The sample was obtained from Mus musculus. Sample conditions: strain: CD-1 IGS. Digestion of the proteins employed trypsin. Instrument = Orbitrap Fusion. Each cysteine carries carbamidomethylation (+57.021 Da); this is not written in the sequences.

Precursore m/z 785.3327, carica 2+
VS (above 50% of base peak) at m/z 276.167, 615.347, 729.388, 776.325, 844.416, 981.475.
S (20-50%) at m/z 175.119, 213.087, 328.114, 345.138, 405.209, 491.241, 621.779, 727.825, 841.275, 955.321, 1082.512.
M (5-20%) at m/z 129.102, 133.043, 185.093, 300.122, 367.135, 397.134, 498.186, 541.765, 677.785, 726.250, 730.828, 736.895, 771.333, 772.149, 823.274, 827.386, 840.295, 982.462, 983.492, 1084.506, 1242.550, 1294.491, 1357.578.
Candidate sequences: {"[Formyl]-SPDCTHDNPLETR": 0.60, "S[Formyl]PDCTHDNPLETR": 0.25}
The site of the modification is ambiguous.
Species: Mus musculus
Neutral mass: 1568.651 Da
Labelled peaks (best match):
mz,ion
133.04,immonium C(cam)
175.12,y1+
185.09,a2+
213.09,b2+
276.17,y2+
300.12,a3+
328.11,b3+
367.14,int. HDN
405.21,y3+
491.24,y8++
541.77,y9++
615.35,y5+
621.78,y10++
726.25,b6+
727.83,y12++
729.39,y6+
776.33,p-H2O++
823.27,b7-H2O+
827.39,y7-NH3+
841.28,b7+
844.42,y7+
955.32,b8+
981.48,y8+
1082.51,y9+
1242.55,y10+
1294.49,b11+
1357.58,y11+